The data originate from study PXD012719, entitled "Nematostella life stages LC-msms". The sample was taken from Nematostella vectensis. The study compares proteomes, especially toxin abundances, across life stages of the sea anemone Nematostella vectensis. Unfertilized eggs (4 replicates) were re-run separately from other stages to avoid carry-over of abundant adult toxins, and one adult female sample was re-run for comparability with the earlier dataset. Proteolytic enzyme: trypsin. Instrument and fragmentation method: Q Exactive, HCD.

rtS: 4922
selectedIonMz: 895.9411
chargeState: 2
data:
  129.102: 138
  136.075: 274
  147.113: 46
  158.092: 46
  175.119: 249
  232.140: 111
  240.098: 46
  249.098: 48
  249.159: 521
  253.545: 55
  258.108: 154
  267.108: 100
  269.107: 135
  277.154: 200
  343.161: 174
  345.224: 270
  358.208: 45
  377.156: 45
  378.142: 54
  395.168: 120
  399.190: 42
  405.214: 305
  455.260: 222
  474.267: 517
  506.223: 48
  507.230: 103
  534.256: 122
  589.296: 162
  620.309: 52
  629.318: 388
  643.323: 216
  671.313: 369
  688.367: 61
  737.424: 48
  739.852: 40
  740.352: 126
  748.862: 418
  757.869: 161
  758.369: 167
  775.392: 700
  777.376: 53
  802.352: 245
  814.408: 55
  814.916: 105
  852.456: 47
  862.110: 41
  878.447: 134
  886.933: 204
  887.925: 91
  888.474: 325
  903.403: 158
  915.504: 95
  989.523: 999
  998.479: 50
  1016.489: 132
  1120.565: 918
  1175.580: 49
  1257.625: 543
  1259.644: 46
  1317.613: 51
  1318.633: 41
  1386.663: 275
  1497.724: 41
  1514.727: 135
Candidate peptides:
  YIQEHMTISVDELGR, probability 0.99
PTMs: none | Molecular formula: C77H123N21O26S | Precursor mass error: +0.4 ppm | Intensity explained: 85% | Cleavages seen: 14 of 14 | Protein's organism: Nematostella vectensis | Precursor neutral mass: 1789.868 Da
Peak assignments: 136.08 is imm Y, 158.09 is y_1-NH3, 175.12 is y_1, 232.14 is y_2, 240.10 is internal QE-H2O, 249.10 is internal EH-H2O, 249.16 is a_2, 258.11 is internal QE, 267.11 is internal EH, 269.11 is internal HM, 277.15 is b_2, 345.22 is y_3, 377.16 is internal QEH-H2O, 395.17 is internal QEH, 405.21 is b_3, 474.27 is y_4, 534.26 is b_4, 589.30 is y_5, 620.31 is y_11-H2O++, 629.32 is y_11++, 643.32 is a_5, 671.31 is b_5, 688.37 is y_6, 748.86 is y_13-H2O++, 757.87 is y_13++, 758.37 is y_7-NH3, 775.39 is y_7, 802.35 is b_6, 814.41 is y_14++, 814.92 is y_14++ isotope, 886.93 is parent-H2O++, 888.47 is y_8, 903.40 is b_7, 989.52 is y_9, 998.48 is b_8-H2O, 1016.49 is b_8, 1120.57 is y_10, 1257.63 is y_11, 1317.61 is b_11, 1386.66 is y_12, 1514.73 is y_13